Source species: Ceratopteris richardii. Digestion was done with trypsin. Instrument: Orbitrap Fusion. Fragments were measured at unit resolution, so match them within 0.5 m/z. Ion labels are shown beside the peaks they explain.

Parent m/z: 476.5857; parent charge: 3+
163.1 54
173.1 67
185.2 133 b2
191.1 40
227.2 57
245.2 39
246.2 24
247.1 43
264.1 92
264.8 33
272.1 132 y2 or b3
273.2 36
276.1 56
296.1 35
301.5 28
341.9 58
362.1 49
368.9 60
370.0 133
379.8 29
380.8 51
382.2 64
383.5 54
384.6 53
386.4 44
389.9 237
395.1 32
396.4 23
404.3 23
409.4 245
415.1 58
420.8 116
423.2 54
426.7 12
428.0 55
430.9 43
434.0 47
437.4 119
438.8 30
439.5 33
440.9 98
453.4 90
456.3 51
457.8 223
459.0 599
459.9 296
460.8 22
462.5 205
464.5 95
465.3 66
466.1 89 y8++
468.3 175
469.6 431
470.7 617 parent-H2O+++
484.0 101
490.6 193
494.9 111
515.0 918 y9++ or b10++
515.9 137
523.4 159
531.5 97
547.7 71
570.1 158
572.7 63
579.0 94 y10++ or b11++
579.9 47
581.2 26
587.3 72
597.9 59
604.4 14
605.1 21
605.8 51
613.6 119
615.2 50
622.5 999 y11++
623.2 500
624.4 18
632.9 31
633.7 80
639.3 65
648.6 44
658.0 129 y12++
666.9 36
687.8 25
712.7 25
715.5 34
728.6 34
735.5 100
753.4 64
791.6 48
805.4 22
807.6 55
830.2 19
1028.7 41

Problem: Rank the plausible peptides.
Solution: LASQPAMNTNKPR (confidence 0.98)

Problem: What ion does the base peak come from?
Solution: m/z 622.5 corresponds to y11++, i.e. the last 11 residues (SQPAMNTNKPR), charge 2+.